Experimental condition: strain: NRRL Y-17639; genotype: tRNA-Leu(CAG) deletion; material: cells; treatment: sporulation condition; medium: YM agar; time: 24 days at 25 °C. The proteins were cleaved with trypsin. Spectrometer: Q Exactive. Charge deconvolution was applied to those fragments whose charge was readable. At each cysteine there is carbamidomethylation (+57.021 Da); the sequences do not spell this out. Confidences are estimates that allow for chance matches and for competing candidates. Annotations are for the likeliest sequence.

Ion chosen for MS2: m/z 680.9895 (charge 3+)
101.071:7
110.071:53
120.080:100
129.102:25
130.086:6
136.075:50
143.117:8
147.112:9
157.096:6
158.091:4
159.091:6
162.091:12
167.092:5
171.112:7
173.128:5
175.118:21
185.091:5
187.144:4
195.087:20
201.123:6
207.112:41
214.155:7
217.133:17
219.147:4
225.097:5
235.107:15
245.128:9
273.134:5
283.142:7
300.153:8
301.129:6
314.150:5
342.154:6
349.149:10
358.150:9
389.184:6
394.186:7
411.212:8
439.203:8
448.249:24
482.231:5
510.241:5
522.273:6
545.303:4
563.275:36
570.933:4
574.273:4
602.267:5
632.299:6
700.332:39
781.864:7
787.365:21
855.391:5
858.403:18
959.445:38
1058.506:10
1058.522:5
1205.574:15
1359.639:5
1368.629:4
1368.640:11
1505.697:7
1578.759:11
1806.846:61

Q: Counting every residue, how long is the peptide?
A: Its length is 18 residues.

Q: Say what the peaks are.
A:
- y1, 175.118
- y4, 448.249
- y5, 563.275
- y6, 700.332
- y7, 787.365
- y7^2, 394.186
- y8, 858.403
- y9, 959.445
- y10, 1058.522
- y11, 1205.574
- y12, 1368.640
- y13, 1505.697
- y14^2, 781.864
- y15^2, 855.391
- y16, 1806.846
- b2, 235.107
- y1-NH3, 158.091
- y5-H2O^2, 273.134
- y6-NH3^2, 342.154
- b3-H2O, 314.150
- a2, 207.112
- internal SP-CO, 157.096
- internal GH-CO, 167.092
- internal VT-CO, 173.128
- internal SP, 185.091
- internal GH, 195.087
- internal VT, 201.123
- internal PF-CO, 217.133
- internal SH, 225.097
- internal PF, 245.128
- internal HY, 301.129
- internal GHY, 358.150
- internal PFGH, 439.203
- internal PFGHY, 602.267
- H immonium, 110.071
- F immonium, 120.080
- Y immonium, 136.075

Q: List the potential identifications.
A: FSPFGHYFVTASHDTTAR 99%

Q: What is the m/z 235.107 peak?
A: At m/z 235.107: b2, corresponding to the first 2 residues (FS), charge 1+.

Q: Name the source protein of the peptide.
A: Chromatin modification protein (DASC09_035680, A0AAV5QMY1, Saccharomycopsis crataegensis), residues 554 to 571.

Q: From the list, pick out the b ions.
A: b2.

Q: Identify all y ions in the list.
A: y1, y4, y5, y6, y7, y8, y9, y10, y11, y12, y13, y14, y15 and y16.